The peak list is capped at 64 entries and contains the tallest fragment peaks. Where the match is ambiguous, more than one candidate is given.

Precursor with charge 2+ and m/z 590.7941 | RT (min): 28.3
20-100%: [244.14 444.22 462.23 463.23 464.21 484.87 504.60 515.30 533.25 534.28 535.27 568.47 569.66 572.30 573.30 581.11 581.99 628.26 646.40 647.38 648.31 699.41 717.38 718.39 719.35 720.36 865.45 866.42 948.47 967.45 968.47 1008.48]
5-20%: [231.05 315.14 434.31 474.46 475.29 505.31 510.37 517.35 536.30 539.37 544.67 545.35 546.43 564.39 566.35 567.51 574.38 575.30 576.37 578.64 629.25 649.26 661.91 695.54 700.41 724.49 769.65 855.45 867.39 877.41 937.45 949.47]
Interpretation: TAAAFALAC(+57.02)Q(+0.98)R, probability 99%
Elemental formula: C50H81N15O16S | Monoisotopic mass: 1179.5706 Da | Precursor mass error: +2.5 ppm | Intensity explained: 49% | Bonds covered: 8 of 10 | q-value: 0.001 | From protein: Probable M18 family aminopeptidase 2 (apeB, P9WHT1) | Protein's organism: Mycobacterium tuberculosis | Residues whose order the peaks leave open: T1-A2, Q10-R11
Interpreted peaks:
mz,ion
464.21,y3
535.27,y4
648.31,y5
719.35,y6
866.42,y7
937.45,y8
1008.48,y9
244.14,b3
315.14,b4
462.23,b5
533.25,b6
646.40,b7
717.38,b8
877.41,b9
444.22,b5-H2O
515.30,b6-H2O
699.41,b8-H2O
536.30,y4 isotope
649.26,y5 isotope
700.41,b8-H2O isotope
720.36,y6 isotope
867.39,y7 isotope

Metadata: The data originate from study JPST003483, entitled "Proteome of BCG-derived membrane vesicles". The material is from Mycobacterium tuberculosis variant bovis BCG. Digested with trypsin. The experiment used LTQ Orbitrap Velos Pro as its mass spectrometer. The fragment scans are low resolution (about ±0.5 m/z).